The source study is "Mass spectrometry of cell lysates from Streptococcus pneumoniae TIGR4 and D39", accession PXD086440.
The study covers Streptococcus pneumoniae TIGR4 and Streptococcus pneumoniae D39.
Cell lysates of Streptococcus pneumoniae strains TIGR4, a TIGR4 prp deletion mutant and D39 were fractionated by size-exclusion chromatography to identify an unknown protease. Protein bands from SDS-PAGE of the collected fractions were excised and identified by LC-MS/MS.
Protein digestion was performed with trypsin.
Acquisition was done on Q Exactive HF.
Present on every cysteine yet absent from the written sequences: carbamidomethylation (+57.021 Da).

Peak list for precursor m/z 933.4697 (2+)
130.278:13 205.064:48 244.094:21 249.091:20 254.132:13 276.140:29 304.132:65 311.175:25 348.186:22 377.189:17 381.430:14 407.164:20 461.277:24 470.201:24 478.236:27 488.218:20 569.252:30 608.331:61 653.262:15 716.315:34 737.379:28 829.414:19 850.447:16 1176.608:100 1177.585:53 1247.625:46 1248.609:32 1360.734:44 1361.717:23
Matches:
1) TTM(ox)GVLAPVNEEFLNSK (confidence 99%)
Calculated monoisotopic mass: 1864.9241 Da; Precursor error: +0.4 ppm; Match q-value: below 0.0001; Taxon: Streptococcus pneumoniae; Precursor neutral mass: 1864.925 Da
Peak annotations: 348.186 [y3] | 461.277 [y4] | 608.331 [y5] | 737.379 [y6] | 1176.608 [y10] | 1247.625 [y11] | 1360.734 [y12] | 407.164 [b4] | 488.218 [b5-H2O] | 205.064 [internal-M(ox)G] | 244.094 [internal-NE] | 249.091 [internal-TM(ox)] | 304.132 [internal-M(ox)GV] | 311.175 [internal-PVN]